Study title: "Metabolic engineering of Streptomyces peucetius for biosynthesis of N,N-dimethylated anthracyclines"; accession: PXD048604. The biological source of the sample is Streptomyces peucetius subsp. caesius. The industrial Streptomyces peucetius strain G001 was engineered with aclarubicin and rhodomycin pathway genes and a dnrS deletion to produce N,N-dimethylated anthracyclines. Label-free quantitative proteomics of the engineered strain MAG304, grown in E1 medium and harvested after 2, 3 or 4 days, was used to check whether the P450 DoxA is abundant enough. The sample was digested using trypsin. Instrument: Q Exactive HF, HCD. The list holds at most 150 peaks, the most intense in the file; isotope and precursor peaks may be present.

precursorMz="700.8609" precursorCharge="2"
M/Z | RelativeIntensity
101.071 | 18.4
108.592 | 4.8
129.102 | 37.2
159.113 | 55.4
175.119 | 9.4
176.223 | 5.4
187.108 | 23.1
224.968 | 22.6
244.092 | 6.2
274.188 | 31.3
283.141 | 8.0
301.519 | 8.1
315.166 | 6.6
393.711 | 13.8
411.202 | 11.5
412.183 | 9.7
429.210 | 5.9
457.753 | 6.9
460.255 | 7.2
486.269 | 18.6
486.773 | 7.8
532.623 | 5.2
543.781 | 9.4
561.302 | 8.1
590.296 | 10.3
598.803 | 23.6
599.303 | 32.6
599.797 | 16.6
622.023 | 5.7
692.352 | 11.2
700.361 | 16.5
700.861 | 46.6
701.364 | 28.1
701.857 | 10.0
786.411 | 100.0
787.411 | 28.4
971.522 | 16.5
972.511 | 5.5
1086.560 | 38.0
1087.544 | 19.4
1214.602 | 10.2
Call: SVQDGKPQTGEVR
Match confidence: high, 99%
Runners-up: none
Modified residues: none | Theoretical neutral mass: 1399.7056 Da | Explained intensity: 75% | Bond coverage: 9 of 12 | Neutral mass: 1399.707 Da | Order taken from the database: S1-V2, P7-Q8, G10-E11
Fragment matches: y1 = 175.12 | y2 = 274.19 | y4 = 460.26 | y5 = 561.30 | y7 = 786.41 | y7^2 = 393.71 | y8^2 = 457.75 | y9 = 971.52 | y9^2 = 486.27 | y10 = 1086.56 | y10^2 = 543.78 | y11 = 1214.60 | b2 = 187.11 | b3 = 315.17 | y11-H2O^2 = 598.80 | y11-NH3^2 = 599.30 | b4-H2O = 412.18 | a2 = 159.11 | prec-NH3^2 = 692.35 | prec^2 = 700.86 | QD internal = 244.09 | QDGK internal = 429.21 | immonium Q = 101.07 | y9^2 13C = 486.77 | prec^2 13C = 701.36 | y7 13C = 787.41